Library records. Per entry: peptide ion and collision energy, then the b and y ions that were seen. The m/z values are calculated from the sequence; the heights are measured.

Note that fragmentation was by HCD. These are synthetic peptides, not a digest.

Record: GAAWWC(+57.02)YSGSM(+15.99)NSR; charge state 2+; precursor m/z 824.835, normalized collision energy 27
<pre>
#1 [129.066] 2.0 [b2]
#2 [175.119] 5.0 [y1]
#3 [200.103] 10.0 [b3]
#4 [262.151] 5.0 [y2]
#5 [376.194] 4.0 [y3]
#6 [386.182] 29.0 [b4]
#7 [523.229] 5.0 [y4]
#8 [539.208] 1.0 [y9 2+]
#9 [572.262] 20.0 [b5]
#10 [610.261] 8.0 [y5]
#11 [632.248] 22.0 [y10 2+]
#12 [667.283] 31.0 [y6]
#13 [725.287] 19.0 [y11 2+]
#14 [732.292] 8.0 [b6]
#15 [754.315] 49.0 [y7]
#16 [760.806] 5.0 [y12 2+]
#17 [895.356] 4.0 [b7]
#18 [917.378] 58.0 [y8]
#19 [982.388] 5.0 [b8]
#20 [1077.409] 100.0 [y9]
#21 [1263.488] 72.0 [y10]
#22 [1449.567] 4.0 [y11]
</pre>

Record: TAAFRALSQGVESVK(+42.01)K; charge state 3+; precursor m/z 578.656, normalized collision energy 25
<pre>
#1 [147.113] 4.0 [y1]
#2 [173.092] 22.0 [b2]
#3 [244.129] 4.0 [b3]
#4 [317.218] 4.0 [y2]
#5 [366.219] 5.0 [y6 2+]
#6 [394.729] 1.0 [y7 2+]
#7 [416.287] 3.0 [y3]
#8 [458.759] 3.0 [y8 2+]
#9 [473.759] 5.0 [b9 2+]
#10 [502.275] 16.0 [y9 2+]
#11 [503.319] 12.0 [y4]
#12 [547.299] 2.0 [b5]
#13 [551.804] 4.0 [b11 2+]
#14 [618.336] 2.0 [b6]
#15 [632.361] 32.0 [y5]
#16 [672.386] 5.0 [y12 2+]
#17 [731.430] 14.0 [y6]
#18 [745.920] 18.0 [y13 2+]
#19 [781.438] 100.0 [y14 2+]
#20 [788.451] 20.0 [y7]
#21 [816.957] 12.0 [y15 2+]
#22 [818.452] 5.0 [b8]
#23 [916.510] 1.0 [y8]
#24 [946.510] 4.0 [b9]
#25 [1003.542] 16.0 [y9]
#26 [1102.600] 2.0 [b11]
</pre>

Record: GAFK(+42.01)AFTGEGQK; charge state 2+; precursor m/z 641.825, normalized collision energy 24
<pre>
#1 [129.066] 2.0 [b2]
#2 [147.113] 6.0 [y1]
#3 [275.171] 1.0 [y2]
#4 [276.134] 9.0 [b3]
#5 [332.193] 11.0 [y3]
#6 [446.240] 27.0 [b4]
#7 [461.235] 4.0 [y4]
#8 [504.261] 25.0 [y9 2+]
#9 [517.277] 24.0 [b5]
#10 [518.257] 22.0 [y5]
#11 [577.796] 73.0 [y10 2+]
#12 [613.314] 3.0 [y11 2+]
#13 [619.305] 27.0 [y6]
#14 [664.345] 8.0 [b6]
#15 [765.393] 6.0 [b7]
#16 [766.373] 60.0 [y7]
#17 [822.414] 1.0 [b8]
#18 [837.410] 100.0 [y8]
#19 [951.457] 3.0 [b9]
#20 [1007.516] 20.0 [y9]
#21 [1136.537] 2.0 [b11]
#22 [1154.584] 4.0 [y10]
</pre>

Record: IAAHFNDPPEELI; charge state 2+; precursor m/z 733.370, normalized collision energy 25
<pre>
#1 [132.102] 8.0 [y1]
#2 [185.128] 2.0 [b2]
#3 [245.186] 30.0 [y2]
#4 [374.229] 4.0 [y3]
#5 [393.224] 4.0 [b4]
#6 [433.711] 11.0 [b8 2+]
#7 [482.238] 10.0 [b9 2+]
#8 [540.293] 3.0 [b5]
#9 [546.759] 37.0 [b10 2+]
#10 [600.324] 6.0 [y5]
#11 [611.280] 100.0 [b11 2+]
#12 [654.336] 9.0 [b6]
#13 [667.822] 29.0 [b12 2+]
#14 [697.377] 30.0 [y6]
#15 [769.363] 79.0 [b7]
#16 [866.416] 19.0 [b8]
#17 [1092.511] 19.0 [b10]
#18 [1221.553] 59.0 [b11]
#19 [1334.638] 6.0 [b12]
</pre>

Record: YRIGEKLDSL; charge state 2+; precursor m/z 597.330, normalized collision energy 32
<pre>
#1 [132.102] 13.0 [y1]
#2 [219.134] 35.0 [y2]
#3 [320.172] 19.0 [b2]
#4 [334.161] 7.0 [y3]
#5 [374.211] 9.0 [b6 2+]
#6 [430.753] 37.0 [b7 2+]
#7 [433.256] 6.0 [b3]
#8 [447.245] 2.0 [y4]
#9 [488.267] 100.0 [b8 2+]
#10 [490.277] 6.0 [b4]
#11 [515.798] 1.0 [y9 2+]
#12 [531.783] 41.0 [b9 2+]
#13 [575.340] 7.0 [y5]
#14 [619.320] 55.0 [b5]
#15 [747.415] 68.0 [b6]
#16 [761.404] 5.0 [y7]
#17 [860.499] 37.0 [b7]
#18 [874.488] 7.0 [y8]
#19 [975.526] 31.0 [b8]
#20 [1062.558] 3.0 [b9]
</pre>

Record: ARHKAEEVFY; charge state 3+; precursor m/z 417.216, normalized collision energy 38
<pre>
#1 [182.081] 100.0 [y1]
#2 [228.146] 24.5 [b2]
#3 [247.153] 9.4 [b4 2+]
#4 [282.672] 13.2 [b5 2+]
#5 [329.150] 7.6 [y2]
#6 [347.193] 22.6 [b6 2+]
#7 [365.204] 34.0 [b3]
#8 [411.714] 35.8 [b7 2+]
#9 [461.249] 9.4 [b8 2+]
#10 [493.299] 11.3 [b4]
#11 [564.336] 7.6 [b5]
#12 [693.379] 11.3 [b6]
#13 [822.422] 17.0 [b7]
</pre>

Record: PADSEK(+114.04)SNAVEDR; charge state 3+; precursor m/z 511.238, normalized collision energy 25
<pre>
#1 [169.097] 16.0 [b2]
#2 [175.119] 10.0 [y1]
#3 [259.632] 4.0 [y4 2+]
#4 [284.124] 12.0 [b3]
#5 [290.146] 17.0 [y2]
#6 [295.151] 3.0 [y5 2+]
#7 [352.172] 6.0 [y6 2+]
#8 [371.156] 6.0 [b4]
#9 [371.672] 20.0 [b6 2+]
#10 [395.688] 4.0 [y7 2+]
#11 [415.188] 17.0 [b7 2+]
#12 [419.188] 75.0 [y3]
#13 [472.209] 20.0 [b8 2+]
#14 [500.199] 23.0 [b5]
#15 [507.728] 37.0 [b9 2+]
#16 [516.757] 12.0 [y8 2+]
#17 [518.257] 100.0 [y4]
#18 [557.262] 8.0 [b10 2+]
#19 [581.278] 2.0 [y9 2+]
#20 [589.294] 60.0 [y5]
#21 [621.784] 1.0 [b11 2+]
#22 [624.794] 6.0 [y10 2+]
#23 [679.297] 1.0 [b12 2+]
#24 [682.308] 17.0 [y11 2+]
#25 [703.337] 24.0 [y6]
#26 [717.826] 14.0 [y12 2+]
#27 [742.337] 7.0 [b6]
#28 [790.369] 20.0 [y7]
#29 [829.369] 7.0 [b7]
#30 [1014.449] 2.0 [b9]
</pre>

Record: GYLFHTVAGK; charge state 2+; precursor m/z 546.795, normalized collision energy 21
<pre>
#1 [147.113] 8.0 [y1]
#2 [204.134] 20.0 [y2]
#3 [221.092] 45.0 [b2]
#4 [275.171] 18.0 [y3]
#5 [306.677] 4.0 [y6 2+]
#6 [334.176] 57.0 [b3]
#7 [374.240] 7.0 [y4]
#8 [380.211] 26.0 [y7 2+]
#9 [436.753] 100.0 [y8 2+]
#10 [475.287] 23.0 [y5]
#11 [481.245] 8.0 [b4]
#12 [518.285] 12.0 [y9 2+]
#13 [612.346] 56.0 [y6]
#14 [618.303] 14.0 [b5]
#15 [719.351] 5.0 [b6]
#16 [759.415] 61.0 [y7]
#17 [818.420] 8.0 [b7]
#18 [872.499] 25.0 [y8]
#19 [889.457] 13.0 [b8]
#20 [946.478] 7.0 [b9]
</pre>

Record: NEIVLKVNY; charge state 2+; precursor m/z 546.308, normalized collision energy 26
<pre>
#1 [182.081] 17.0 [y1]
#2 [244.093] 100.0 [b2]
#3 [296.124] 8.0 [y2]
#4 [357.177] 59.0 [b3]
#5 [368.224] 1.0 [y6 2+]
#6 [395.193] 4.0 [y3]
#7 [424.766] 3.0 [y7 2+]
#8 [455.771] 2.0 [b8 2+]
#9 [456.245] 14.0 [b4]
#10 [523.287] 24.0 [y4]
#11 [569.329] 4.0 [b5]
#12 [636.372] 50.0 [y5]
#13 [697.424] 1.0 [b6]
#14 [735.440] 100.0 [y6]
#15 [796.493] 7.0 [b7]
#16 [848.524] 74.0 [y7]
#17 [910.536] 7.0 [b8]
</pre>

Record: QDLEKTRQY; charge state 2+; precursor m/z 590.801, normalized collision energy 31
<pre>
#1 [182.081] 12.5 [y1]
#2 [244.093] 56.2 [b2]
#3 [310.140] 6.2 [y2]
#4 [348.195] 18.8 [y5 2+]
#5 [357.177] 25.0 [b3]
#6 [412.717] 12.5 [y6 2+]
#7 [436.235] 6.2 [b7 2+]
#8 [466.241] 25.0 [y3]
#9 [469.259] 62.5 [y7 2+]
#10 [486.219] 6.2 [b4]
#11 [500.265] 37.5 [b8 2+]
#12 [526.772] 43.8 [y8 2+]
#13 [567.289] 100.0 [y4]
#14 [695.383] 93.8 [y5]
#15 [824.426] 68.8 [y6]
#16 [937.510] 50.0 [y7]
#17 [1052.537] 12.5 [y8]
</pre>

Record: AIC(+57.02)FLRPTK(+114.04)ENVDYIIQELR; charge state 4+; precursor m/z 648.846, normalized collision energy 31
<pre>
#1 [175.119] 7.0 [y1]
#2 [185.128] 19.0 [b2]
#3 [273.156] 3.0 [y4 2+]
#4 [288.203] 14.0 [y2]
#5 [329.698] 11.0 [y5 2+]
#6 [345.159] 12.0 [b3]
#7 [381.210] 2.0 [b6 2+]
#8 [386.240] 2.0 [y6 2+]
#9 [401.222] 2.0 [b9 3+]
#10 [417.246] 18.0 [y3]
#11 [492.228] 5.0 [b4]
#12 [545.304] 72.0 [y4]
#13 [553.615] 1.0 [b13 3+]
#14 [601.329] 1.0 [b9 2+]
#15 [605.312] 2.0 [b5]
#16 [658.388] 100.0 [y5]
#17 [665.850] 2.0 [b10 2+]
#18 [722.872] 4.0 [b11 2+]
#19 [750.074] 1.0 [y17 3+]
#20 [761.413] 15.0 [b6]
#21 [771.472] 27.0 [y6]
#22 [803.418] 9.0 [y18 3+]
#23 [817.431] 1.0 [y12 2+]
#24 [829.920] 12.0 [b13 2+]
#25 [911.451] 11.0 [b14 2+]
#26 [916.481] 3.0 [y14 2+]
#27 [934.536] 18.0 [y7]
#28 [959.513] 4.0 [b8]
#29 [967.993] 4.0 [b15 2+]
#30 [994.532] 1.0 [y15 2+]
#31 [1049.563] 20.0 [y8]
#32 [1051.074] 2.0 [y16 2+]
#33 [1148.631] 4.0 [y9]
#34 [1201.651] 1.0 [b9]
#35 [1262.674] 2.0 [y10]
#36 [1330.694] 2.0 [b10]
</pre>

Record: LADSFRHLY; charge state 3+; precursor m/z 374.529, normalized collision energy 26
<pre>
#1 [182.081] 10.0 [y1]
#2 [185.128] 6.0 [b2]
#3 [295.165] 9.0 [y2]
#4 [368.200] 1.0 [y5 2+]
#5 [411.716] 20.0 [y6 2+]
#6 [414.212] 20.0 [b7 2+]
#7 [432.224] 2.0 [y3]
#8 [469.230] 34.0 [y7 2+]
#9 [504.749] 100.0 [y8 2+]
#10 [588.325] 3.0 [y4]
#11 [690.357] 2.0 [b6]
#12 [735.394] 5.0 [y5]
#13 [822.426] 9.0 [y6]
#14 [827.416] 7.0 [b7]
#15 [937.453] 4.0 [y7]
</pre>

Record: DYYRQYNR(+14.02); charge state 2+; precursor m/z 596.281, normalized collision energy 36
<pre>
#1 [189.135] 24.0 [y1]
#2 [279.098] 14.0 [b2]
#3 [303.178] 4.0 [y2]
#4 [375.704] 4.0 [y5 2+]
#5 [457.236] 6.0 [y6 2+]
#6 [466.241] 12.0 [y3]
#7 [538.767] 100.0 [y7 2+]
#8 [594.299] 25.0 [y4]
#9 [598.262] 7.0 [b4]
#10 [726.321] 6.0 [b5]
#11 [889.384] 8.0 [b6]
#12 [1003.427] 13.0 [b7]
</pre>